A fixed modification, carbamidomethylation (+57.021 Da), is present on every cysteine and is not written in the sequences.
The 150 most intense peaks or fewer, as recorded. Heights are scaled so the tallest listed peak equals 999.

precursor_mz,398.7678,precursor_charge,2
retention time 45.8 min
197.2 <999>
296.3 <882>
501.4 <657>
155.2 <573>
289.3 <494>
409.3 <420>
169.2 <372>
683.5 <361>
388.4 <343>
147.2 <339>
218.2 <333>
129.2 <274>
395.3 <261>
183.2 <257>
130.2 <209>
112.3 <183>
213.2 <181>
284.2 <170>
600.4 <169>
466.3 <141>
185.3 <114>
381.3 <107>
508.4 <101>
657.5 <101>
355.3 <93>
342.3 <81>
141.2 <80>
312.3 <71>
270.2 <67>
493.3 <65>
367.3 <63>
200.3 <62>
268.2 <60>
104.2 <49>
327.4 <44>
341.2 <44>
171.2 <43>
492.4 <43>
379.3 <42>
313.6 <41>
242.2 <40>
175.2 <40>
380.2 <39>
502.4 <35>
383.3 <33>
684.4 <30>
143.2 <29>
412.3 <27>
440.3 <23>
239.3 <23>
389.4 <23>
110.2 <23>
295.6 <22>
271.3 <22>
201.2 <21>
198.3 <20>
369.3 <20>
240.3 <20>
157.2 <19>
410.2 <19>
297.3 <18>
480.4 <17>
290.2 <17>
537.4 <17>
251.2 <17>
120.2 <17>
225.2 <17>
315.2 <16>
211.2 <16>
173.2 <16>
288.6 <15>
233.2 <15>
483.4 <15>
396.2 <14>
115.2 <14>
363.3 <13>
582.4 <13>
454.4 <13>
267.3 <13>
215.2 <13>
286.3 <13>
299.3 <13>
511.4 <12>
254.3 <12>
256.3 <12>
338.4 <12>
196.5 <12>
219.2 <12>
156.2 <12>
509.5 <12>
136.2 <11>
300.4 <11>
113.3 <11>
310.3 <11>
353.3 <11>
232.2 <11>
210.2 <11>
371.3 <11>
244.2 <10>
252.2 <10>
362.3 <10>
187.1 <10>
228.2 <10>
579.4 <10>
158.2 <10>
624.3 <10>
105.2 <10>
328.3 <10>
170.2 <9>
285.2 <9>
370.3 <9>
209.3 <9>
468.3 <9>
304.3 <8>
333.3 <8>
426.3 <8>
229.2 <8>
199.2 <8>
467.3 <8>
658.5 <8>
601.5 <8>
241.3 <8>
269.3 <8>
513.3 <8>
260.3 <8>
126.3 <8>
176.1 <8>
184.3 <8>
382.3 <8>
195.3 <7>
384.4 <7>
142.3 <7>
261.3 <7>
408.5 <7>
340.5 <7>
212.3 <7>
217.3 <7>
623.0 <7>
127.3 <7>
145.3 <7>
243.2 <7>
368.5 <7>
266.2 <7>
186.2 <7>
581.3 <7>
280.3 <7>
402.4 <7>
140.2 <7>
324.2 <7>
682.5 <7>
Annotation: 147.2 (y1), 218.2 (y2), 289.3 (y3), 388.4 (y4), 501.4 (y5), 600.4 (y6), 657.5 (y7), 197.2 (b2), 296.3 (b3), 409.3 (b4), 508.4 (b5), 129.2 (y1-H2O), 200.3 (y2-H2O), 112.3 (a1), 169.2 (a2), 268.2 (a3), 381.3 (a4), 389.4 (y4 M+1), 410.2 (b4 M+1), 502.4 (y5 M+1), 509.5 (b5 M+1), 601.5 (y6 M+1), 658.5 (y7 M+1)
Best hit: [+26.0157]-IGVLVAAK
Conf.: 0.85
Other possibilities: other [0.15]
Theoretical neutral mass: 795.5218 Da
Backbone bonds with an ion: 7 of 7
Precursor neutral mass: 795.521 Da
Order not fixed by the main ion series: none

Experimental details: Recorded for this sample: organism: Salmonella enterica serovar Typhimurium; material: cells; medium: M9CA medium with glucose. For digestion, trypsin was used. Analysis was carried out on Orbitrap Fusion Lumos. MS2 resolution: low (0.5 m/z tolerance).